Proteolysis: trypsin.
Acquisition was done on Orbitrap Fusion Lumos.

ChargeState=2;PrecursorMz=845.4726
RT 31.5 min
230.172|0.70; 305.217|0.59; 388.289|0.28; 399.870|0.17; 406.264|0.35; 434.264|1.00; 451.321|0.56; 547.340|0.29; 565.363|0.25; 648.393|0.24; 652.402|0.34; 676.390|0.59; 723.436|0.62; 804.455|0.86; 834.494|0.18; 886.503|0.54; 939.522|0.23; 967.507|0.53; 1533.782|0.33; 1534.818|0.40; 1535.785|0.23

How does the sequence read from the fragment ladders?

Given a precursor m/z of 845.4726 and a charge of 2+, the neutral mass equals 1688.931 Da.

y series read C-terminus first; origin at water plus a proton (19.018):
y1 451.321: +432.303 = K(+304.21)
y2 565.363: +114.042 = N
y3 652.402: +87.039 = S
y4 723.436: +71.034 = A
y5 886.503: +163.067 = Y
Last y -> MH+ (whole peptide): 803.43 = a stretch that the mass alone does not identify

The b series is read from the N-terminus and starts from a proton (1.007):
b1 434.264: +433.257 = E with the terminal +304.21
b2 547.340: +113.076 = L/I
b3 676.390: +129.050 = E
b4 804.455: +128.065 = Q
b5 967.507: +163.052 = Y

The matching peptide is [+304.2071]-EIEQYASNK[+304.2071]; 1688.923 Da is its calculated mass. These steps cannot tell L from I.

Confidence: 0.99
Explained peaks:
- y1, 451.321
- y2, 565.363
- y3, 652.402
- y4, 723.436
- y5, 886.503
- b1, 434.264
- b2, 547.340
- b3, 676.390
- b4, 804.455
- b5, 967.507
- a1, 406.264
- a3, 648.393
- a5, 939.522
- cleaved tag, 305.217